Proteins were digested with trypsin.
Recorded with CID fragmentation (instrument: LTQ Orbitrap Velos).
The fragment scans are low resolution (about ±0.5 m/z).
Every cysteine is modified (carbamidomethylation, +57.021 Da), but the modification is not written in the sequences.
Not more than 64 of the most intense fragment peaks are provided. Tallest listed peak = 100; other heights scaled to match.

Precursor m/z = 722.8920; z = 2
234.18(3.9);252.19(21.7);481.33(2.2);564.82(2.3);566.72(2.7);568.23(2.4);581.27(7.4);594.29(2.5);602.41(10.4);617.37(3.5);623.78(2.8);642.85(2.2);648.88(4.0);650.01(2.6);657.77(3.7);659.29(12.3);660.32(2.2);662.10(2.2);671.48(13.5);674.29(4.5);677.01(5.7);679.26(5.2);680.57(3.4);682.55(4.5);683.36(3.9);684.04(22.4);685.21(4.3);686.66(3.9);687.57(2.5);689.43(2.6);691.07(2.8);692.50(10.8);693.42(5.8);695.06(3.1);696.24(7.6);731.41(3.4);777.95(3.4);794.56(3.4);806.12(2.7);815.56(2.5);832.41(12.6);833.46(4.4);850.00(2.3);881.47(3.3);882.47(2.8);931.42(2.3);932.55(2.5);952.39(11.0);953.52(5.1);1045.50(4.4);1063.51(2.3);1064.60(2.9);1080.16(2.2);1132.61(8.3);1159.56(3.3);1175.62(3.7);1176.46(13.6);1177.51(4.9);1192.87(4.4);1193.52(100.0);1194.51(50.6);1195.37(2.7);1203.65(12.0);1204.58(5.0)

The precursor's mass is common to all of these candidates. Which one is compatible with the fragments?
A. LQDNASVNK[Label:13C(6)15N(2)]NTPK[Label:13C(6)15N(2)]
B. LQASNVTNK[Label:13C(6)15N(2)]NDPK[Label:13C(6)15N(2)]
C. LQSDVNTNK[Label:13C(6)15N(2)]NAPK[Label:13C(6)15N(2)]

Chosen: B (LQASNVTNK[Label:13C(6)15N(2)]NDPK[Label:13C(6)15N(2)]). Ion types: b and y; matched: 4 for A, 12 for B and 6 for C.

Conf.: firm, 99%
Assigned peaks: 234.18 -> y2-18, 252.19 -> y2, 481.33 -> y4, 602.41 -> y11^2, 617.37 -> y5, 731.41 -> y6, 832.41 -> y7, 833.46 -> y7 isotope, 931.42 -> y8, 1045.50 -> y9, 1132.61 -> y10, 1175.62 -> b11-18, 1176.46 -> b11-17, 1177.51 -> b11-17 isotope, 1193.52 -> b11, 1194.51 -> b11 isotope, 1203.65 -> y11, 1204.58 -> y11 isotope